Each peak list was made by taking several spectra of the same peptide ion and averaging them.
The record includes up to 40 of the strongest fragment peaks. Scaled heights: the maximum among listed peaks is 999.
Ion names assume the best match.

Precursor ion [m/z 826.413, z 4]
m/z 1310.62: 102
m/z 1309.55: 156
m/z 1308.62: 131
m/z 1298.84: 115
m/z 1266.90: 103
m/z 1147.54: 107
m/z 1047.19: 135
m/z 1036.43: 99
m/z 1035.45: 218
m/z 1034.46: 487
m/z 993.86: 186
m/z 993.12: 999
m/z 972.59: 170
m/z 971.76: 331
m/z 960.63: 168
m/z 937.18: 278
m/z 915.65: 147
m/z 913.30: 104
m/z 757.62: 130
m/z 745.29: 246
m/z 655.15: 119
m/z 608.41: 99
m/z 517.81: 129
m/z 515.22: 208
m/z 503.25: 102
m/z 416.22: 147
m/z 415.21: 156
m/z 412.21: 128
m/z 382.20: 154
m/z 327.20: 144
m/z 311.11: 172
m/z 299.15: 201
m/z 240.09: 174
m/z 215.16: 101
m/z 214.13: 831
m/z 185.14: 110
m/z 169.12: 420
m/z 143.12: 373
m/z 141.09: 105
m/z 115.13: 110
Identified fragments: a2 (115.13), b2 (143.12), b3 (214.13), b4 (327.20), y5 (515.22), y9++ (517.81), b16++ (745.29), y25+++ (913.30), y27+++ (960.63), b29-H2O+++ (971.76), y28+++ (993.12), y9 (1034.46), y9 13C (1035.45), y19++ (1047.19), y10 (1147.54)
First choice: AAALPAAAALEM[Oxidation]LHAASLVHDDLPC[Carbamidomethyl]FDAAPTR
Probability correct: 90%
Not ruled out: nothing close
Modifications: oxidation on M12 and carbamidomethylation on C25 | Intensity explained: 55% | Residues whose order the peaks leave open: A8-L13, H14-A16, S17-D22, P24-D27, A28-R32

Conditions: Organism: Zea mays. The fragments were produced by HCD. MS2 resolution: low (0.5 m/z tolerance).